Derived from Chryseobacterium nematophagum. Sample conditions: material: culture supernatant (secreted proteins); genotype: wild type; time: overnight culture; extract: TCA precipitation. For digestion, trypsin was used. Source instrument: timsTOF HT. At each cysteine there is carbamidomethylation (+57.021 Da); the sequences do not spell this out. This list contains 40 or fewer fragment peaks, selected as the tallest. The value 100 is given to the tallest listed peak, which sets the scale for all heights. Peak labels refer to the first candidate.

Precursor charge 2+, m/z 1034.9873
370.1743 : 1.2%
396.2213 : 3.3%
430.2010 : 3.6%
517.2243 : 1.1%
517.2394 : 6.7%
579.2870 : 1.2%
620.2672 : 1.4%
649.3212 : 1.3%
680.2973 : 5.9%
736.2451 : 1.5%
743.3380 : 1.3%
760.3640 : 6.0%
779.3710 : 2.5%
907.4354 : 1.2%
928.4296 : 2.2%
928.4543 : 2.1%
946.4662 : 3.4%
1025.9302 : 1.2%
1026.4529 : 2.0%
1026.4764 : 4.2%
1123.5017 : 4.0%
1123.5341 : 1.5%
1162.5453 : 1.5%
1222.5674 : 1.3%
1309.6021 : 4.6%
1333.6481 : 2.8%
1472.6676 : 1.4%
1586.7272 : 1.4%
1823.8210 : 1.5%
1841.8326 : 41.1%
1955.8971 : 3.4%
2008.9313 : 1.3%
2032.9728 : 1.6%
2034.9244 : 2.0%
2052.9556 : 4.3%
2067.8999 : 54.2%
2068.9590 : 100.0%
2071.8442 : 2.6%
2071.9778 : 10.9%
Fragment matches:
mz,ion
430.2010,y4
517.2394,y5 +S
680.2973,y6 +Y
779.3710,y7 +V
907.4354,y8 +Q
1123.5017,y10 +SE
1222.5674,y11 +V
1309.6021,y12 +S
1472.6676,y13 +Y
1586.7272,y14 +N
1841.8326,y17 +PAS
1955.8971,y18 +N
396.2213,b4
760.3640,b7 +SNY
946.4662,b9 +SV
1162.5453,b11 +SE
1823.8210,y17-H2O
579.2870,b6-H2O
743.3380,b7-NH3
928.4543,b9-H2O
1026.4764,prec-NH3 2+
2068.9590,prec
370.1743,NPAS internal
620.2672,PASNYS internal
Proposed sequence: LNPASNYSVSEQVYST(-h2o)GDR [45%]; alternatively LNPASNYSVSEQVYSTGD(-h2o)R [35%]; alternatively LNPASNYSVSEQVYS(-h2o)TGDR [10%]
Too few site-determining ions to place the modification firmly.